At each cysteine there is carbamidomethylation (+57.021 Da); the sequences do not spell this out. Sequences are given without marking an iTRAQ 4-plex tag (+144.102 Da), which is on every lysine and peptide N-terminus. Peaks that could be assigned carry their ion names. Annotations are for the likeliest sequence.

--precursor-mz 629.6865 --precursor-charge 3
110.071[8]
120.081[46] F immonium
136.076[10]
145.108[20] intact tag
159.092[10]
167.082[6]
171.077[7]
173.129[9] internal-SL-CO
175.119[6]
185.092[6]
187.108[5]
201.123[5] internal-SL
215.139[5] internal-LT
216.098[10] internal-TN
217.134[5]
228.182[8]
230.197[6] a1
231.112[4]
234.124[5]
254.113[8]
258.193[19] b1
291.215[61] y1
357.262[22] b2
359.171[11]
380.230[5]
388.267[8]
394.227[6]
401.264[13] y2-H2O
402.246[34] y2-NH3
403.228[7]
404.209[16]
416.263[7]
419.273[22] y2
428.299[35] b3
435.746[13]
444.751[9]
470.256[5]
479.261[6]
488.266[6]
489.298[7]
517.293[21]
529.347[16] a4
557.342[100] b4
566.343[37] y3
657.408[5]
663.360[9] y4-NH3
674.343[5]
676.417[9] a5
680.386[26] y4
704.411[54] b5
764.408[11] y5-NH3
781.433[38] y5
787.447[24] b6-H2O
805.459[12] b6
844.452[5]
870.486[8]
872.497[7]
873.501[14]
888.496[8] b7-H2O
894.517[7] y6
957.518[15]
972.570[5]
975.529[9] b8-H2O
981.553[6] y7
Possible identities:
1) LVAEFTTSLTNFQK, confident
Mods: only the fixed ones
Elemental formula: C81[13C]6H139N19[15N]2O25
Calculated mass: 1886.0393 Da
Error: -0.9 ppm
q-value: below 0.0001
Protein: Syntaxin-7 (Stx7, O70439)
Protein positions: 93-106
Taxon: Mus musculus
Precursor neutral mass: 1886.038 Da
Residues whose order the peaks leave open: none

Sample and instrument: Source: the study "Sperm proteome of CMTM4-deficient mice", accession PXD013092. Species: Mus musculus. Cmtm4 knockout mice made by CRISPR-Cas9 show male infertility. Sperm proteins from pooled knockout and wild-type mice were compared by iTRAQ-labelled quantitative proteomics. Sample conditions: material: sperm; itraq mix: Cmtm4 knockout and wild type. The protein sample was treated with trypsin for digestion. Measurements were performed with Q Exactive as the instrument.